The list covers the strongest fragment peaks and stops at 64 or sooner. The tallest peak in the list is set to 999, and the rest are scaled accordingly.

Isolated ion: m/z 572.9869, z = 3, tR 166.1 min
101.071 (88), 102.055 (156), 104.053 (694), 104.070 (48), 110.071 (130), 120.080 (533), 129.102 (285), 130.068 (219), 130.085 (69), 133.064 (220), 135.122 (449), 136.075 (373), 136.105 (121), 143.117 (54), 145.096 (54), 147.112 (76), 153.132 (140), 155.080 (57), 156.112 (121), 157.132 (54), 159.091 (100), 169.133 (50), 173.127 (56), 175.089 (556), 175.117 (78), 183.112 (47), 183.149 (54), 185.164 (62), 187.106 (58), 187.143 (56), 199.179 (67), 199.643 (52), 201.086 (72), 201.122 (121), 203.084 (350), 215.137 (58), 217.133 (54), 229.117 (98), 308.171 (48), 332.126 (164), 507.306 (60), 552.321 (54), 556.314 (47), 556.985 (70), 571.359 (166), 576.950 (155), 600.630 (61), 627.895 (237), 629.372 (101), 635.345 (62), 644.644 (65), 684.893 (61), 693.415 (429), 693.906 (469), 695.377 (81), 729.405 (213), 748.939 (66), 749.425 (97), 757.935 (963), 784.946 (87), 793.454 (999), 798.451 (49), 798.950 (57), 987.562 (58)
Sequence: MAEMLVELVRRIEK
Match probability: 0.90
Molecular formula: C74H133N21O21S2 | Monoisotopic mass: 1715.9426 Da | Backbone bonds with an ion: 5 of 13 | Stretches of unproven order: L5-E13
Fragment annotation:
102.055 imm(E)
104.053 imm(M)
129.102 y1-H2O+
130.068 y2-NH3++
130.085 y1-NH3+
147.112 y1+
175.089 a2+
201.086 internal AE
201.122 internal VE-CO
203.084 b2+
229.117 internal VE
332.126 b3+
627.895 y10++
693.415 y11++
749.425 y12-NH3++
757.935 y12++
784.946 y13-NH3++
793.454 y13++

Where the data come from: The sample is from Homo sapiens. The proteins were cleaved with trypsin. Fragmented by HCD.